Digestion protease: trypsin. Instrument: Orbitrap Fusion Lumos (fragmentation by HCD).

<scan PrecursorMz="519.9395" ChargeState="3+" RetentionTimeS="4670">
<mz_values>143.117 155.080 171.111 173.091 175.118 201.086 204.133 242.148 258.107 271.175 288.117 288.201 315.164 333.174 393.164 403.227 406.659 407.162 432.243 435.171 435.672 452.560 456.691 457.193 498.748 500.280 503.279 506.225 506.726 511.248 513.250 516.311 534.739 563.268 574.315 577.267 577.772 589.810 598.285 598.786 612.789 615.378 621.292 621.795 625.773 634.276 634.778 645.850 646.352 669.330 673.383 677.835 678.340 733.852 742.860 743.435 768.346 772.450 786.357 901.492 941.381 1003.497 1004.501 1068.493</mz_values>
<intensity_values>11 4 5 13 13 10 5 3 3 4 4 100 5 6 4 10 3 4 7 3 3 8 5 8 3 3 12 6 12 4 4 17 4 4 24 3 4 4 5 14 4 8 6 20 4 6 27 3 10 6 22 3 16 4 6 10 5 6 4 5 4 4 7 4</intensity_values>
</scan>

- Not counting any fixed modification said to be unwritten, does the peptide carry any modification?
  Yes, record deamidation on Q8.

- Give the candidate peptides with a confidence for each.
  - GLTDAAQQ[Deamidated]VVAAVEGK, probability 0.95
- GLTDAAQ[Deamidated]QVVAAVEGK, probability 0.05

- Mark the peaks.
  143.117: a2, 171.111: b2, 204.133: y2, 242.148: int VAA, 258.107: int DAA, 288.117: int TDA, 315.164: y3-H2O, 333.174: y3, 432.243: y4, 503.279: y5, 511.248: b6-H2O, 574.315: y6, 673.383: y7, 768.346: b8-H2O, 772.450: y8, 786.357: b8, 901.492: y9

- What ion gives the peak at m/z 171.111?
  m/z 171.111 is due to b2, that is, the first 2 residues (GL), charge 1+.